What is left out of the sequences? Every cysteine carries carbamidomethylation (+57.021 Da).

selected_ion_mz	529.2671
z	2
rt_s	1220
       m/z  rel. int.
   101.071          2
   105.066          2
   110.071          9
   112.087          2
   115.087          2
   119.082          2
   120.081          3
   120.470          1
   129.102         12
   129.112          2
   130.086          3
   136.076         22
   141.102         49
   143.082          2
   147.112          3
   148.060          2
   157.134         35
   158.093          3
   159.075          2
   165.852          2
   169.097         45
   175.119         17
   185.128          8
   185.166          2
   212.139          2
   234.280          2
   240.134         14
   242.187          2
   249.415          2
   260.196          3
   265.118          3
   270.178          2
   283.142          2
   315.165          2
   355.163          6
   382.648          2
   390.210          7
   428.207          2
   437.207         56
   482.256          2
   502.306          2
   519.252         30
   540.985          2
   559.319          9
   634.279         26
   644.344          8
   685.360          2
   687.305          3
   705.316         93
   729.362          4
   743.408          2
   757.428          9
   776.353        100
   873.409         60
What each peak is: y1 +R = 175.119, y3 +NT = 390.210, y4 +E = 519.252, y5 +D = 634.279, y6 +A = 705.316, y7 +A = 776.353, y8 +P = 873.409, y8++ = 437.207, b2 +AL = 185.128, y1-NH3 = 158.093, y6-H2O = 687.305, a2 = 157.134, AA-CO internal = 115.087, PA-CO internal = 141.102, AA internal = 143.082, PA internal = 169.097, PAA internal = 240.134, PAAD internal = 355.163, immonium R-NH3 = 112.087, immonium R = 129.112
Assignment: ALPAADENTR
Estimated probability: 99%
Lower-ranked matches: none found
Mods: none
Formula: C43H72N14O17
Precursor error: -0.3 ppm
Matched intensity: 81%
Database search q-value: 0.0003
Precursor neutral mass: 1056.520 Da

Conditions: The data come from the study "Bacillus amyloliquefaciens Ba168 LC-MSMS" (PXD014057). The sample was prepared from Bacillus amyloliquefaciens. Recorded for this sample: strain: Ba168 (CGMCC 6462); material: culture supernatant proteins; medium: inorganic nitrogen medium (glucose, ammonium sulfate); time: 72 h; extract: ammonium sulfate precipitate, tryptic digest. The protease used was trypsin. These spectra were measured on Q Exactive.